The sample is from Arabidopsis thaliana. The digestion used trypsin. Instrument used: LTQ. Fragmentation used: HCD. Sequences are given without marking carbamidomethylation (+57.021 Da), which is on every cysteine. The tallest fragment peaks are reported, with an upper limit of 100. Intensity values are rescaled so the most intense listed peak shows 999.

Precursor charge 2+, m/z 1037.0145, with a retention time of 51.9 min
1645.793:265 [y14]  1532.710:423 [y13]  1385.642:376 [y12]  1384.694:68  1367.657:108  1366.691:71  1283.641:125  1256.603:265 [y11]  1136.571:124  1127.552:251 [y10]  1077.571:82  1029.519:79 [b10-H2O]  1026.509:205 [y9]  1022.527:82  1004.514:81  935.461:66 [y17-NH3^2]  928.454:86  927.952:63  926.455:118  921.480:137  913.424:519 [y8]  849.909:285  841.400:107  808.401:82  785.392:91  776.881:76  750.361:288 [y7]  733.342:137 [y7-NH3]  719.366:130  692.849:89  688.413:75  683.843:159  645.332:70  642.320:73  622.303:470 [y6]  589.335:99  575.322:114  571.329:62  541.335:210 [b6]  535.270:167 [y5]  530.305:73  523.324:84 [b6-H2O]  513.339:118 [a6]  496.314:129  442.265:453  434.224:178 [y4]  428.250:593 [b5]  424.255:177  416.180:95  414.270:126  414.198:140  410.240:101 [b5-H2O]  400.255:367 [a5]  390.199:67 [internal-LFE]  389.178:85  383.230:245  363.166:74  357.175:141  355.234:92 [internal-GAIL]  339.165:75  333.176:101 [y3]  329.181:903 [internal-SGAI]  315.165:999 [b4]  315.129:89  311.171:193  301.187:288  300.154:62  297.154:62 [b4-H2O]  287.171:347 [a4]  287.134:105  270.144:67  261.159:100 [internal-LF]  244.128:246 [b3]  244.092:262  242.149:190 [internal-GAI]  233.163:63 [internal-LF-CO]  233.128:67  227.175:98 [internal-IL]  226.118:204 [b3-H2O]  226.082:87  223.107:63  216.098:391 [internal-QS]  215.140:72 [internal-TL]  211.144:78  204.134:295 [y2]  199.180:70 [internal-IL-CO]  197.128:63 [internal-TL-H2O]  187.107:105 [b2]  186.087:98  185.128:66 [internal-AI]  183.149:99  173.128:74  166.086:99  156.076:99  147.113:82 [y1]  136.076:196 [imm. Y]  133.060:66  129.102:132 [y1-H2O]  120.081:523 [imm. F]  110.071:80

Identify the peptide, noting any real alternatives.
1. VSGAILFEETLYQSTTEGK: 90%

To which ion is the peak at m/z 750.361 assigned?
m/z 750.361 is y7: the last 7 residues (QSTTEGK), charge 1+.

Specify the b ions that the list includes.
b2, b3, b4, b5 and b6.

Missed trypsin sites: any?
None were missed.

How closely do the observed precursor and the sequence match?
Calculated m/z 1037.0230 implies an error of -8.2 ppm.